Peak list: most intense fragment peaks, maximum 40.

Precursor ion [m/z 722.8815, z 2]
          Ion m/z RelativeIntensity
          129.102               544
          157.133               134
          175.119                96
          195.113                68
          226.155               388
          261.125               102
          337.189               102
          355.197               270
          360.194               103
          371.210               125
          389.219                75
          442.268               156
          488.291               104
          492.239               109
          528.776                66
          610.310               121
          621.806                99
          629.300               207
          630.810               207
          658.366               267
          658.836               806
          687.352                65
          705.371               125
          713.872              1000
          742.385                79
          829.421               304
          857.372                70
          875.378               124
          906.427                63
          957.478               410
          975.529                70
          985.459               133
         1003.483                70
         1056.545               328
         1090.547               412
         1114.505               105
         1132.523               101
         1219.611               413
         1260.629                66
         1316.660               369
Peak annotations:
mz,ion
175.119,y1 +R
492.239,y4 +STE
629.300,y5 +H
742.385,y6 +I
829.421,y7 +S
957.478,y8 +Q
1056.545,y9 +V
528.776,y9²⁺
1219.611,y10 +Y
610.310,y10²⁺
1316.660,y11 +P
658.836,y11²⁺
226.155,b2 +KP
389.219,b3 +Y
488.291,b4 +V
371.210,b3-H2O
713.872,precursor-H2O²⁺
261.125,internal-PY
360.194,internal-PYV
Peptide: KPYVQSIHSTER
How sure: 0.99
Modified residues: none
Monoisotopic mass: 1443.7470 Da
Matched intensity: 62%
Bonds covered: 9 of 11
Species: Methanococcus maripaludis
Neutral mass: 1443.748 Da

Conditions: Species in the dataset: Nitratidesulfovibrio vulgaris str. Hildenborough and Methanococcus maripaludis S2. Experimental condition: treatment: monoculture; material: whole cells; medium: CCMA medium, anaerobic, 37 °C; time: stationary phase. Protease used: trypsin. The measurements used Orbitrap Exploris 480 as the mass spectrometer and HCD for fragmentation.